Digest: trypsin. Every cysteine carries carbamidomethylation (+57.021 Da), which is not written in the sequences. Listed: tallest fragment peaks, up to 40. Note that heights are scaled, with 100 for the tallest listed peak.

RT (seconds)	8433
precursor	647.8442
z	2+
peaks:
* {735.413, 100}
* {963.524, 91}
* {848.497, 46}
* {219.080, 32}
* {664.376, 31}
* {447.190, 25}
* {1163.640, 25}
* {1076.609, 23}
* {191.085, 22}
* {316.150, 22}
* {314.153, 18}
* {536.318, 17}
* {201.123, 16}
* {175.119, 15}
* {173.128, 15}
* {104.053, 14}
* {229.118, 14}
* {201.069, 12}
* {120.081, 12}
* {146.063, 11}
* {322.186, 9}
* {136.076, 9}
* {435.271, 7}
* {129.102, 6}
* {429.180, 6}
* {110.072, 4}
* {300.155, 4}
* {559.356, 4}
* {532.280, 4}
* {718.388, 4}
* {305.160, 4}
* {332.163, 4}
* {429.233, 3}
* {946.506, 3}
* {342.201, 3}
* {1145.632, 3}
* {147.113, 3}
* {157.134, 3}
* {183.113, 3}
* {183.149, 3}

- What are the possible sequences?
  MSIDIAQTIFR 99%

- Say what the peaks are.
  175.119 is y1; 322.186 is y2; 435.271 is y3; 536.318 is y4; 664.376 is y5; 735.413 is y6; 848.497 is y7; 963.524 is y8; 1076.609 is y9; 1163.640 is y10; 219.080 is b2; 332.163 is b3; 447.190 is b4; 305.160 is y2-17; 718.388 is y6-17; 946.506 is y8-17; 1145.632 is y10-18; 201.069 is b2-18; 314.153 is b3-18; 429.180 is b4-18; 191.085 is a2; 173.128 is SI-28 internal; 183.113 is SI-18 internal; 201.123 is SI internal; 229.118 is ID internal; 300.155 is DIA internal; 316.150 is SID internal; 342.201 is IDI internal; 429.233 is SIDI internal; 104.053 is imm(M); 120.081 is imm(F)

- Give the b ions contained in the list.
  b2, b3 and b4.

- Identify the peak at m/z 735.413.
  m/z 735.413 is identified as y6, representing the last 6 residues (AQTIFR), charge 1+.

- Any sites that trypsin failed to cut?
  No, none.